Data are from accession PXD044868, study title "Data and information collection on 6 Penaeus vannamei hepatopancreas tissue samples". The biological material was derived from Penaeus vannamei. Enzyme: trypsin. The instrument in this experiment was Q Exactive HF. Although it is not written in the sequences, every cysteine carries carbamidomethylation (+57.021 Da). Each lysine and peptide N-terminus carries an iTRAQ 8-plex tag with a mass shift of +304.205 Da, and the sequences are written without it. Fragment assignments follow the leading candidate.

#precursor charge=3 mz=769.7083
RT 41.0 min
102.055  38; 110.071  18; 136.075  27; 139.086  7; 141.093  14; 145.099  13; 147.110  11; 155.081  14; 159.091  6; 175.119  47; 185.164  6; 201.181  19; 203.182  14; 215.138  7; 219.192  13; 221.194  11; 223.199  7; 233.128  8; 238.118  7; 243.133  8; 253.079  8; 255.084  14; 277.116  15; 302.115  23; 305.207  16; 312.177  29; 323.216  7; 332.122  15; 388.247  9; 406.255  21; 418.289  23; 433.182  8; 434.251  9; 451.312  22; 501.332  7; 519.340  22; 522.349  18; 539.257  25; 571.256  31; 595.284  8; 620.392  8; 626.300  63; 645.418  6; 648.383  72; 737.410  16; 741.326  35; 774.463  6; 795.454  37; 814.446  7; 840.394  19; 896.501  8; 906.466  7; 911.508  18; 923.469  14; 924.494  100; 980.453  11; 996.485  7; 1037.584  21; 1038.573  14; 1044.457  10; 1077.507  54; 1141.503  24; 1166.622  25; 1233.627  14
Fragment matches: 175.119: y1 | 312.177: y2 | 626.300: y5 | 741.326: y6 | 840.394: y7 | 1044.457: y9 | 1141.503: y10 | 571.256: y10^2 | 406.255: b1 | 519.340: b2 | 648.383: b3 | 795.454: b4 | 924.494: b5 | 1037.584: b6 | 1166.622: b7 | 980.453: y9-CH4SO | 1077.507: y10-CH4SO | 539.257: y10-CH4SO^2 | 501.332: b2-H2O | 620.392: a3 | 896.501: a5 | 155.081: int. PG | 215.138: int. LE-CO | 243.133: int. LE | 277.116: int. EF | 302.115: int. PGM(ox) | 102.055: immonium E | 110.071: immonium H
Best hit: TLEFEIEPGM(ox)VDGQEHR 0.99
Modified residues: oxidation on M10
Chemical formula: C92[13C]7H155N26[15N]O34S
Monoisotopic mass: 2306.1156 Da
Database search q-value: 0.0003
Source protein: J domain-containing protein (C7M84_023346, A0A423U424)
Precursor neutral mass: 2306.103 Da
Order not shown by the fragments: G9-M10, G13-E15